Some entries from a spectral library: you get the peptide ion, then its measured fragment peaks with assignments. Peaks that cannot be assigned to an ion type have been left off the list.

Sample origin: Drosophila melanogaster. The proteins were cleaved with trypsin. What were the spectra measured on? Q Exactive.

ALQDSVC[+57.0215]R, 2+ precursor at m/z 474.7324
[
764.335 , 47 y6+
747.314 , 20 y6-NH3+
636.276 , 63 y5+
521.250 , 44 y4+
434.217 , 10 y3+
373.666 , 41 y6-H2O++
335.149 , 27 y2+
318.122 , 8 y2-NH3+
313.185 , 3 b3+
244.094 , 5 int QD
242.150 , 9 int LQ
185.128 , 26 b2+
175.119 , 32 y1+
158.092 , 12 y1-NH3+
157.133 , 100 a2+
133.043 , 3 Imm-C(cam)
101.071 , 45 Imm-Q
86.097 , 99 Imm-L/I
84.045 , 19 Imm-Q-NH3
72.081 , 36 Imm-V
]
Conf.: 99%

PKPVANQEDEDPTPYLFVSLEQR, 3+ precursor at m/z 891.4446
[
1449.774 , 14 y12+
1431.763 , 3 y12-H2O+
1421.652 , 32 b13+
1403.641 , 15 b13-H2O+
1352.717 , 7 y11+
1251.671 , 100 y10+
1223.551 , 40 b11+
1206.532 , 5 b11-NH3+
1205.542 , 5 b11-H2O+
1154.621 , 21 y9+
1108.521 , 6 b10+
991.555 , 49 y8+
979.482 , 6 b9+
878.470 , 79 y7+
864.456 , 4 b8+
841.389 , 3 b15++
735.415 , 3 b7+
731.402 , 40 y6+
711.331 , 5 b13++
632.335 , 45 y5+
626.339 , 18 y10++
620.342 , 4 int PYLFV
612.279 , 14 b11++
607.359 , 3 b6+
545.303 , 9 y4+
521.276 , 5 int PYLF
490.242 , 3 b9++
432.219 , 7 y3+
422.274 , 3 b4+
374.206 , 16 int PYL
342.129 , 12 int EDP
303.176 , 12 y2+
261.123 , 25 int PY
233.128 , 22 int PY-CO
226.154 , 13 b2+
199.107 , 5 int PT
]
Conf.: 99%

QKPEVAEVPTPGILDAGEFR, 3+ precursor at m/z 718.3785
[
1272.658 , 34 y12+
1254.646 , 12 y12-H2O+
1079.587 , 11 b10+
1074.555 , 100 y10+
977.507 , 36 y9+
920.485 , 10 y8+
881.470 , 41 b8+
864.451 , 30 b8-NH3+
863.460 , 23 b8-H2O+
807.401 , 58 y7+
782.402 , 27 b7+
765.373 , 24 b7-NH3+
694.309 , 63 y6+
625.320 , 12 int PEVAEV
579.291 , 45 y5+
537.781 , 66 y10++
526.251 , 24 int PEVAE
508.252 , 14 y4+
326.169 , 10 int PEV
322.187 , 12 y2+
268.166 , 11 int PGI
244.094 , 10 int DAG
240.135 , 10 b2-NH3+
239.149 , 11 b2-H2O+
229.118 , 9 int EV
201.124 , 15 int EV-CO
199.108 , 26 int PT
175.119 , 13 y1+
171.113 , 13 int VA
155.082 , 12 int PG
]
Conf.: 99%

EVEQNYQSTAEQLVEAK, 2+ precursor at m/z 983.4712
[
1591.766 , 8 y14-NH3+
1480.734 , 45 y13+
1366.684 , 45 y12+
1203.620 , 71 y11+
1186.605 , 34 y11-NH3+
1075.565 , 100 y10+
988.530 , 37 y9+
887.480 , 30 y8+
816.444 , 26 y7+
795.892 , 9 y14-H2O++
763.323 , 9 b6+
746.298 , 6 b6-NH3+
745.313 , 19 b6-H2O+
687.403 , 20 y6+
600.261 , 7 b5+
583.238 , 8 b5-NH3+
582.249 , 14 b5-H2O+
559.345 , 19 y5+
446.259 , 29 y4+
406.173 , 8 int QNY
372.152 , 7 int EQN
357.176 , 8 int VEQ
354.141 , 19 int EQN-H2O
347.193 , 50 y3+
340.151 , 19 b3-H2O+
329.183 , 25 y3-H2O+
258.108 , 19 int EQ
243.109 , 7 int QN
240.097 , 24 int EQ-H2O
229.118 , 28 b2+
218.150 , 31 y2+
211.107 , 17 b2-H2O+
201.123 , 32 a2+
147.113 , 22 y1+
136.076 , 11 Imm-Y
]
Conf.: 99%

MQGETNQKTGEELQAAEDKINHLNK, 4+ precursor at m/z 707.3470
[
1252.669 , 37 y11+
1181.624 , 33 y10+
1110.592 , 22 y9+
1019.528 , 30 y18++
981.543 , 22 y8+
955.477 , 40 y17++
904.958 , 24 y16++
899.447 , 20 y24+++ iso1
899.119 , 10 y24+++
866.528 , 9 y7+
856.761 , 100 y23+++ iso1
856.427 , 49 y23+++
811.921 , 11 y14++
747.404 , 13 y13++
738.423 , 23 y6+
626.836 , 28 y11++
625.342 , 10 y5+
591.312 , 10 y10++
511.301 , 10 y4+
374.238 , 13 y3+
317.127 , 9 b3+
261.155 , 69 y2+
260.106 , 62 b2+
244.129 , 13 y2-NH3+
243.080 , 36 b2-NH3+
]
Conf.: 99%